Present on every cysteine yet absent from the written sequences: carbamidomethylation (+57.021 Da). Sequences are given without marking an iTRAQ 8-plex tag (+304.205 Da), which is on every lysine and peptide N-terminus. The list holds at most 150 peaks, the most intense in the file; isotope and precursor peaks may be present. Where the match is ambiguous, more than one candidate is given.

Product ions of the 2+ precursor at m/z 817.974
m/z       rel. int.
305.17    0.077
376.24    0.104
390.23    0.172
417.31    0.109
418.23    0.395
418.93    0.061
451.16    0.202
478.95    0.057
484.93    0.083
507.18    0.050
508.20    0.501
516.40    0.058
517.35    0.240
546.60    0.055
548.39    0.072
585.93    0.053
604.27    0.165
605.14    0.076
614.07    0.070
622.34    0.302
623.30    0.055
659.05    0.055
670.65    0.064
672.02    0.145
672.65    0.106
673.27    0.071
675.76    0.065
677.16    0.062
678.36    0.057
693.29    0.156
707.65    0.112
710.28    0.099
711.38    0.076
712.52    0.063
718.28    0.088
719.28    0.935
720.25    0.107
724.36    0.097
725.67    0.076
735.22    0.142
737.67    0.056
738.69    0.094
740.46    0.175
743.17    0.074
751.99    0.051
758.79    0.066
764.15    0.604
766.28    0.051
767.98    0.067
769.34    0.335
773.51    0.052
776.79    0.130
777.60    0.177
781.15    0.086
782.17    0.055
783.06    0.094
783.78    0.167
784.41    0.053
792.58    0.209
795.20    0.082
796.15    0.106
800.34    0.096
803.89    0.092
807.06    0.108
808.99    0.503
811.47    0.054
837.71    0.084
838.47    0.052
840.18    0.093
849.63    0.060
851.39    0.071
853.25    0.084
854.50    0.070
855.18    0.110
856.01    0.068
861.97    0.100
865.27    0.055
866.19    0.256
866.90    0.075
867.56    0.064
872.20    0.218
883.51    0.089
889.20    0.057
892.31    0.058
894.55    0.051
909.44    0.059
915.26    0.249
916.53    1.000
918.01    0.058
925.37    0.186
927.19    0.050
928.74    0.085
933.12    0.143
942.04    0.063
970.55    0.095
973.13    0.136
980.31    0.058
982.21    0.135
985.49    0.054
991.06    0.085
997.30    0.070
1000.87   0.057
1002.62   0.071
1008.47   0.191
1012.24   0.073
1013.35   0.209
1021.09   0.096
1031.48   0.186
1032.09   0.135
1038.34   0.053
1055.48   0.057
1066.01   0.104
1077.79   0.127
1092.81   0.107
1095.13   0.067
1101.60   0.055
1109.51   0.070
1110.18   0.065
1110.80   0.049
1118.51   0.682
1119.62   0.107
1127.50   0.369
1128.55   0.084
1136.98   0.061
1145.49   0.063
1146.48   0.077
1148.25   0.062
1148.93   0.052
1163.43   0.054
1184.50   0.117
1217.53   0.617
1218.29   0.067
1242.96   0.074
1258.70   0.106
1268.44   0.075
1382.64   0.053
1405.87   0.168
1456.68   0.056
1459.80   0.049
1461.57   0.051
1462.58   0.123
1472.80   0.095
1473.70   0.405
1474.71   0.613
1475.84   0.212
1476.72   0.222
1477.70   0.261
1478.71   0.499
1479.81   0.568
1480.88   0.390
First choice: LVSDFFNGK (99%)
Formula: C62[13C]14H119N17[15N]2O20
Theoretical neutral mass: 1633.9289 Da
Bonds covered: 8 of 8
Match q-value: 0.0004
Order not shown by the fragments: none
Peak assignments: 390.23 is a1, 418.23 is b1, 451.16 is y1, 508.20 is y2, 517.35 is b2, 604.27 is b3, 605.14 is b3 isotope, 622.34 is y3, 623.30 is y3 isotope, 719.28 is b4, 720.25 is b4 isotope, 769.34 is y4, 808.99 is prec-H2O^2, 916.53 is y5, 985.49 is a6, 1013.35 is b6 or y6-H2O, 1031.48 is y6, 1109.51 is b7-H2O, 1118.51 is y7, 1119.62 is y7 isotope, 1127.50 is b7, 1128.55 is b7 isotope, 1184.50 is b8, 1217.53 is y8

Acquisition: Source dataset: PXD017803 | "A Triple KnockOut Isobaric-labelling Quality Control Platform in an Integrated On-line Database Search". Organism: Saccharomyces cerevisiae. Proteolysis was carried out with trypsin. Fragmentation mode: CID. Fragment masses are of low resolution, good to about 0.5 m/z.